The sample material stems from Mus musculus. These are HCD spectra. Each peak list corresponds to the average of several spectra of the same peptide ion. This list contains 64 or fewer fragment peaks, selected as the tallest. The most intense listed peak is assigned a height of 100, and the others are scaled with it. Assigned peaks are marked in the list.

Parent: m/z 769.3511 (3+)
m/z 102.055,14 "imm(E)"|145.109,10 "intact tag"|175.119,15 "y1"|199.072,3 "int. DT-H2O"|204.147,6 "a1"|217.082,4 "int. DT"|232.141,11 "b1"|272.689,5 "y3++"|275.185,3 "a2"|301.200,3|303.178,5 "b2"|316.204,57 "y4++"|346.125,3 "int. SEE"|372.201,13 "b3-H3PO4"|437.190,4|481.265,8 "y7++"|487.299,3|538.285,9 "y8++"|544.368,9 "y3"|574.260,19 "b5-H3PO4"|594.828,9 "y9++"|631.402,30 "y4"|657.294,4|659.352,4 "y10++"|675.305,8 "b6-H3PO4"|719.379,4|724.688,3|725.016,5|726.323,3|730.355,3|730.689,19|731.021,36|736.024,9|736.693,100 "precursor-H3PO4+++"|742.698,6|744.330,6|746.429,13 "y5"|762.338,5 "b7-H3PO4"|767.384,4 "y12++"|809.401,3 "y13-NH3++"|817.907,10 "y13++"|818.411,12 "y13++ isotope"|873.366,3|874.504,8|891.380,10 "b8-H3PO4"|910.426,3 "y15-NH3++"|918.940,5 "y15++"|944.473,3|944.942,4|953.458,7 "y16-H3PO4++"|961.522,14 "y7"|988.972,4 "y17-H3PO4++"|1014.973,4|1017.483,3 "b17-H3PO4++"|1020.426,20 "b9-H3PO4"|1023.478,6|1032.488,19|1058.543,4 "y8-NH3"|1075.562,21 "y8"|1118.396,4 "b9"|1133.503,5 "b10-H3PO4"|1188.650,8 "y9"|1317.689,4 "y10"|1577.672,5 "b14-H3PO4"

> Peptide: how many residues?
Its length is 18 residues.

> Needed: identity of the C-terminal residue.
Arginine, R.

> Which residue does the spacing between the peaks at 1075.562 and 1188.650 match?
Here the gap is 113.088, a match for leucine or isoleucine (L/I) with its residue mass of 113.084.

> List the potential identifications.
* (itraq4)-SAS(ph)SDTSEELNSQDSPK(itraq4)R (confidence 0.90)
* (itraq4)-SASS(ph)DTSEELNSQDSPK(itraq4)R (confidence 0.05)

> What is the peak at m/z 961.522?
The signal at m/z 961.522 is annotated y7: the last 7 residues (SQDSPKR), charge 1+.

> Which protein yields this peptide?
Na(+)/H(+) exchange regulatory cofactor NHE-RF1 (Nherf1, P70441), residues 283 to 300.